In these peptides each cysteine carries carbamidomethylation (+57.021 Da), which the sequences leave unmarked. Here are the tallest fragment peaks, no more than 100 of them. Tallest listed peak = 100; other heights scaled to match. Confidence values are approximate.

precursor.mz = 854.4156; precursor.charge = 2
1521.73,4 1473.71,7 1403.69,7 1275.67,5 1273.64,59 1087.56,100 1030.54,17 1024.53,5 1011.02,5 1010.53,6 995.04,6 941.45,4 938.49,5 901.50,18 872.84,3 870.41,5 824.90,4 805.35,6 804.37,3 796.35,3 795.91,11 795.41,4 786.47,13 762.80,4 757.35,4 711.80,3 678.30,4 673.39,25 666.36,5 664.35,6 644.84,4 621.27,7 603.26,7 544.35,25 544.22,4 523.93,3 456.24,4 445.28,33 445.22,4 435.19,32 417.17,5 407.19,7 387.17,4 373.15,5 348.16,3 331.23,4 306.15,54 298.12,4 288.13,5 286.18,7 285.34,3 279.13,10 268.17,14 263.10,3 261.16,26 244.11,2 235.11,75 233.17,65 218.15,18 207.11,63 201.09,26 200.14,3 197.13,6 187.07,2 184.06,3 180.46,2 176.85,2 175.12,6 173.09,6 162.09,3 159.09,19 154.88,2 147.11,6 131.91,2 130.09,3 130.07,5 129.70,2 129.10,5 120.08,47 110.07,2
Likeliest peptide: SFAEWGEDLEVNIAK (confidence 0.99)
Mods: none
Monoisotopic mass: 1706.8152 Da
Precursor error: +0.9 ppm
Cleavages seen: 13 of 14
From protein: Thioredoxin-related transmembrane protein 1 (TMX1, Q9H3N1)
Protein positions: 68-82
Observed mass: 1706.817 Da
Residues the ladder does not order: S1-F2
Annotated peaks: immonium F 120.08 | y1-H2O 129.10 | y1-NH3 130.09 | y1 147.11 | immonium W 159.09 | int(AE-CO) 173.09 | int(GE) 187.07 | y2-H2O 200.14 | int(AE) 201.09 | a2 207.11 | y2 218.15 | b2 235.11 | int(WG) 244.11 | b3-H2O 288.13 | b3 306.15 | y3 331.23 | int(FAE) 348.16 | int(EWG) 373.15 | int(AEW) 387.17 | a4 407.19 | b4-H2O 417.17 | b4 435.19 | y4 445.28 | int(LEVN) 456.24 | y5 544.35 | b5-H2O 603.26 | b5 621.27 | y6 673.39 | b6 678.30 | y7 786.47 | y8 901.50 | y9 1030.54 | y10 1087.56 | y11 1273.64

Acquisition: Origin (species): Homo sapiens. Tandem mass spectra were obtained by HCD.